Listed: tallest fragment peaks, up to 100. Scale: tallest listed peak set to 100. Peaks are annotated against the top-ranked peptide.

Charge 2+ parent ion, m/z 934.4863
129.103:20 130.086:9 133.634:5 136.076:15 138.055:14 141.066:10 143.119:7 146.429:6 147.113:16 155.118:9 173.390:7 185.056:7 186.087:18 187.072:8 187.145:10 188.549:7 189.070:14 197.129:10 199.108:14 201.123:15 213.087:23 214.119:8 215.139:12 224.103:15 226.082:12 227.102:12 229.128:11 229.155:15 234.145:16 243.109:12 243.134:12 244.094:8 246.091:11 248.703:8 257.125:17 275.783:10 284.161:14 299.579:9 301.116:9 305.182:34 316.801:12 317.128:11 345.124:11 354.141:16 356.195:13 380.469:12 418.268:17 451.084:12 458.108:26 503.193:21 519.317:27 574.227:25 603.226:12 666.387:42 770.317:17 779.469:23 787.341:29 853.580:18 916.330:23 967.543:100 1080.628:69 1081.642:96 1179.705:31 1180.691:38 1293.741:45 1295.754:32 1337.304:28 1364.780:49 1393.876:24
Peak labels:
129.103	y1-H2O
130.086	y1-NH3
136.076	imm(Y)
147.113	y1
186.087	int. GGA
187.072	b2
234.145	y2
246.091	int. MGG
257.125	int. AAN
305.182	y3
317.128	int. MGGA
356.195	int. AANV
418.268	y4
503.193	b6
519.317	y5
574.227	b7
770.317	b9-NH3
787.341	b9
967.543	y9
1080.628	y10
1179.705	y11
1293.741	y12
1364.780	y13
Best match: ADMGGAANVLATIYTLASK with an M+1 precursor (prob. 98%)
PTMs: none
Monoisotopic mass: 1865.9557 Da
Cleavages seen: 11 of 18
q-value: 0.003
From protein: Cytosol aminopeptidase (RDWZM_000653, A0A9Q0M995)
Residues: 276-294
Measured neutral mass: 1866.958 Da (M+1 peak)

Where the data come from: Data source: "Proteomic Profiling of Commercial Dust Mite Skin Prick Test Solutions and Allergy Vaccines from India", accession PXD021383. Sample conditions: extract: tryptic digest. Proteolysis: trypsin. Mass spectrometer used: Q Exactive.